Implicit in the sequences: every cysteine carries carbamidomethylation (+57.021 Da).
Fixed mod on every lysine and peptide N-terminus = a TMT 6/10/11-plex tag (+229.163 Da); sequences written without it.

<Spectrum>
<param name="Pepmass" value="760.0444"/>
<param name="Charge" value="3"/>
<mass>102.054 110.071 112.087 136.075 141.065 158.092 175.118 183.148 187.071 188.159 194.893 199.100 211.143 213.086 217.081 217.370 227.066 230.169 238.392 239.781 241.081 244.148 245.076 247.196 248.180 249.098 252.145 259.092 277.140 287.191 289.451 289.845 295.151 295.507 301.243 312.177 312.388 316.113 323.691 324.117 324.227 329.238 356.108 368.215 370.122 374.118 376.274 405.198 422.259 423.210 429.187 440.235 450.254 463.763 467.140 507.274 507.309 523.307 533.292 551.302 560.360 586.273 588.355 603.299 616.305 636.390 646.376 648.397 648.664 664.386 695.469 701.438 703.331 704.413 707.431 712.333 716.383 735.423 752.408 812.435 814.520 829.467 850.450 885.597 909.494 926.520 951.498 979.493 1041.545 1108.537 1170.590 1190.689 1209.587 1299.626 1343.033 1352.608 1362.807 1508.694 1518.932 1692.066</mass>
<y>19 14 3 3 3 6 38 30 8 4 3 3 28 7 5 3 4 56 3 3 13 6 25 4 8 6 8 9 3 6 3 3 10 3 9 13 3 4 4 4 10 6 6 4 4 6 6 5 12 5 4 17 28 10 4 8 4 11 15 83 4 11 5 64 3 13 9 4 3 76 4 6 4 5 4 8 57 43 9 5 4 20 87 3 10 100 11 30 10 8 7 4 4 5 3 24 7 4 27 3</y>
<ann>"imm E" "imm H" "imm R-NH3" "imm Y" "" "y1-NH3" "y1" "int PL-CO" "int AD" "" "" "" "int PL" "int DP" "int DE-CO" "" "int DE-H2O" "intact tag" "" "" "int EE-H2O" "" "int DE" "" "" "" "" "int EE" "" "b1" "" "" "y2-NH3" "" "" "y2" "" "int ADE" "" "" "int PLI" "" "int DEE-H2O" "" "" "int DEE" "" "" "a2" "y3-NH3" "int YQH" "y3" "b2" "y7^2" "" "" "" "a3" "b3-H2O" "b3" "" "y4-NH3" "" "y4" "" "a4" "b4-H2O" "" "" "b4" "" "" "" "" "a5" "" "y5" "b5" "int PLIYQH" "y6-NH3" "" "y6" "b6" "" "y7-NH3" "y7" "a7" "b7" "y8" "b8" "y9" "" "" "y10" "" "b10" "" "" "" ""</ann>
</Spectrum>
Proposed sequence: GYTLADEEEDPLIYQHR
Match probability: 0.99
Alternative assignments: none
Mods: only the fixed ones
Formula: C98[13C]4H153N24[15N]O34
Calculated monoisotopic mass: 2277.1116 Da
Matched intensity: 83%
Cleavages seen: 16 of 16
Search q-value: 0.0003
From protein: Serine/threonine-protein kinase mTOR (Mtor, Q9JLN9)
Organism: Mus musculus
Neutral mass: 2277.111 Da

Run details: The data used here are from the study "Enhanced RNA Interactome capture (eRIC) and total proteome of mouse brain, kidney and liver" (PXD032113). The origin of the sample is Mus musculus. Proteins were proteolysed with trypsin. Instrument = Orbitrap Fusion Lumos.